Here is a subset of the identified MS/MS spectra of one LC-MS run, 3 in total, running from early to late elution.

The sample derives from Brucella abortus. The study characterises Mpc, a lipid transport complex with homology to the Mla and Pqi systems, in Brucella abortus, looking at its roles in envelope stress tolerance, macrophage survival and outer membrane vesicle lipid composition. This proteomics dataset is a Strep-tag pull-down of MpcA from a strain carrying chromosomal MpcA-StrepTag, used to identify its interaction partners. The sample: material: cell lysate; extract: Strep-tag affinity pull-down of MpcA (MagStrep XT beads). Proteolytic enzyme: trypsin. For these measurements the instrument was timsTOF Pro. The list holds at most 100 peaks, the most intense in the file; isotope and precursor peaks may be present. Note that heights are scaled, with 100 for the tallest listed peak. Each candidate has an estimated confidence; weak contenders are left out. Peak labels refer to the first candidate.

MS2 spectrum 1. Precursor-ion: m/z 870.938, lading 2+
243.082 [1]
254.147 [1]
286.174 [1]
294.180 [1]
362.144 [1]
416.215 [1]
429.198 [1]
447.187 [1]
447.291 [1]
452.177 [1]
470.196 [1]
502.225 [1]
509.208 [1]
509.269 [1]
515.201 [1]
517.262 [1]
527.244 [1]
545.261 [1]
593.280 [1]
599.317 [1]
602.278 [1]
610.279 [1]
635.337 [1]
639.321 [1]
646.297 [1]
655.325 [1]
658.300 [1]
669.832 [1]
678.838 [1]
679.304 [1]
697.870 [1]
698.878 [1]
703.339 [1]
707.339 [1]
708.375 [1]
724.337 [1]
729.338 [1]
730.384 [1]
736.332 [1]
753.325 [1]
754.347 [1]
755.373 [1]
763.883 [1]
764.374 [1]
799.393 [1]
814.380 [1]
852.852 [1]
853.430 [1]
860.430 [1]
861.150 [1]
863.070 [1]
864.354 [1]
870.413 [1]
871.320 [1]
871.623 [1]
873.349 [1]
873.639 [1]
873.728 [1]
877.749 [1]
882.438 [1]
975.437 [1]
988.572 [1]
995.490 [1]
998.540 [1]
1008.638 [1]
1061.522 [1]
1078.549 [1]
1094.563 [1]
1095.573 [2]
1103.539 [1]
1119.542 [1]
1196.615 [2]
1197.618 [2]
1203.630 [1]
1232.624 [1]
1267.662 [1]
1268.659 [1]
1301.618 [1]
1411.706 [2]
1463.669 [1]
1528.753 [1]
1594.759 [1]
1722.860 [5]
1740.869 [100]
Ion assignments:
* 294.180 = y2+
* 509.269 = y4+
* 1095.573 = y9+
* 1196.615 = y10+
* 1267.662 = y11+
* 1411.706 = y13+
* 763.883 = y14++
* 545.261 = b6+
* 646.297 = b7+
* 860.430 = b9+
* 1232.624 = b12+
* 1594.759 = b15+
* 736.332 = y6-NH3+
* 1078.549 = y9-NH3+
* 755.373 = y14-NH3++
* 527.244 = b6-H2O+
* 729.338 = b8-H2O+
* 1301.618 = b13-H2O+
* 517.262 = a6+
* 1740.869 = p+
* 1197.618 = y10+ isotope
* 1268.659 = y11+ isotope
Likeliest peptide: LTDGSATTLKDESQFK
Estimated probability: 90%
Mods: none
Monoisotopic mass: 1739.8578 Da

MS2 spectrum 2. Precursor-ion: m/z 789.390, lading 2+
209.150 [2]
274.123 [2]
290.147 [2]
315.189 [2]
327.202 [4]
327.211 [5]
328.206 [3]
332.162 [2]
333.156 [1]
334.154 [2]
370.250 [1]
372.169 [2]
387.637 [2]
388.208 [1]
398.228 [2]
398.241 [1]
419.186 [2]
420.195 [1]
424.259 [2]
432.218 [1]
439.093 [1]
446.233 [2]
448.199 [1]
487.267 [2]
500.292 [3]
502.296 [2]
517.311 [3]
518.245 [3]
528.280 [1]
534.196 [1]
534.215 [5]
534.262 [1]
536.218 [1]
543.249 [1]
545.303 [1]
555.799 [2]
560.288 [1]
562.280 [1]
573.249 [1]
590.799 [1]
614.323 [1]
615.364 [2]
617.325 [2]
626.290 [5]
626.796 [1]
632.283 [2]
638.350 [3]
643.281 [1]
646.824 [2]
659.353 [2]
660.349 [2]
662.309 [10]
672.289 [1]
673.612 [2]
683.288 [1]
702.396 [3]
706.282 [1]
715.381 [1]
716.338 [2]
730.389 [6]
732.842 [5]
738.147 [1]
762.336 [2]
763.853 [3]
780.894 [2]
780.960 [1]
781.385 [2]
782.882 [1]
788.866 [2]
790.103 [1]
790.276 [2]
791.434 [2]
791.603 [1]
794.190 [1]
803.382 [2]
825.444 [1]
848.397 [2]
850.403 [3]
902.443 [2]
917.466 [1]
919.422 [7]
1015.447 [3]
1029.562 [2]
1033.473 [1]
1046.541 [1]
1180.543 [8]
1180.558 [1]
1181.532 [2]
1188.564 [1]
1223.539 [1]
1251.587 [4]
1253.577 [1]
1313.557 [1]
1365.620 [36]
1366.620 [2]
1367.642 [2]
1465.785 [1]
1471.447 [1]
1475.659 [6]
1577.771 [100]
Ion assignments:
* 290.147 = y2+
* 419.186 = y3+
* 534.215 = y4+
* 662.309 = y5+
* 848.397 = y6+
* 919.422 = y7+
* 1033.473 = y8+
* 1180.543 = y9+
* 1251.587 = y10+
* 626.290 = y10++
* 1365.620 = y11+
* 732.842 = y12++
* 327.202 = b3+
* 398.241 = b4+
* 545.303 = b5+
* 659.353 = b6+
* 730.389 = b7+
* 1015.447 = y8-H2O+
* 528.280 = b5-NH3+
* 517.311 = a5+
* 702.396 = a7+
* 1577.771 = p+
* 333.156 = internal NAF
* 372.169 = internal NAW
* 626.796 = y10++ isotope
* 1366.620 = y11+ isotope
Likeliest peptide: IVNAFNAWKDEDR
Estimated probability: 99%
Mods: none
Monoisotopic mass: 1576.7634 Da

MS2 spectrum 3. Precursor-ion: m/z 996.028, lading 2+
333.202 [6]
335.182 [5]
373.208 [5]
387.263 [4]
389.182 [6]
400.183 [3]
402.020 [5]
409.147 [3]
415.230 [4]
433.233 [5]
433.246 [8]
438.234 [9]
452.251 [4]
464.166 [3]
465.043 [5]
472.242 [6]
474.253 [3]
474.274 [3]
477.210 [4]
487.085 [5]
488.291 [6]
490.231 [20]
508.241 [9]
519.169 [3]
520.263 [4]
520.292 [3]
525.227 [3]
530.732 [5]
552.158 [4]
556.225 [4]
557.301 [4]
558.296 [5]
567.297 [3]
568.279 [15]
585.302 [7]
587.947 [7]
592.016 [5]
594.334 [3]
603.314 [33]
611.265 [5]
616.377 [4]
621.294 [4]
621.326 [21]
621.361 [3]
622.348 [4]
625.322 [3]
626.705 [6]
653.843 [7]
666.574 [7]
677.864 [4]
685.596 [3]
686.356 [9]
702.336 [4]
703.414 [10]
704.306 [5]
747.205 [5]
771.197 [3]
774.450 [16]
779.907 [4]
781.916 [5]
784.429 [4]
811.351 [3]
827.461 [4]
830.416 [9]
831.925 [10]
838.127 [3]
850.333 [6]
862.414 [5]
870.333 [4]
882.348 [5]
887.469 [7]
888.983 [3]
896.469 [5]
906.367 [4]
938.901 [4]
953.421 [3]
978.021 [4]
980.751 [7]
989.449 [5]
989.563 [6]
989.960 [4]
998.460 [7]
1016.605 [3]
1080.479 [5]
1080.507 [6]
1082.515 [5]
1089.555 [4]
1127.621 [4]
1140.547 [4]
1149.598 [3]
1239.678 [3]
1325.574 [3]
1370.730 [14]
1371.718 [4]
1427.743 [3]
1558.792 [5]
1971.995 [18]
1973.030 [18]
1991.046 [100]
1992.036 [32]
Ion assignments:
* 616.377 = y5+
* 703.414 = y6+
* 774.450 = y7+
* 1370.730 = y12+
* 1558.792 = y14+
* 779.907 = y14++
* 433.246 = b4+
* 621.326 = b6+
* 1127.621 = y10-NH3+
* 415.230 = b4-H2O+
* 603.314 = b6-H2O+
* 1991.046 = p+
* 1992.036 = p+ isotope
Likeliest peptide: FAITSTPEQLEASQTLVR
Estimated probability: 90%
Mods: none
Monoisotopic mass: 1990.0371 Da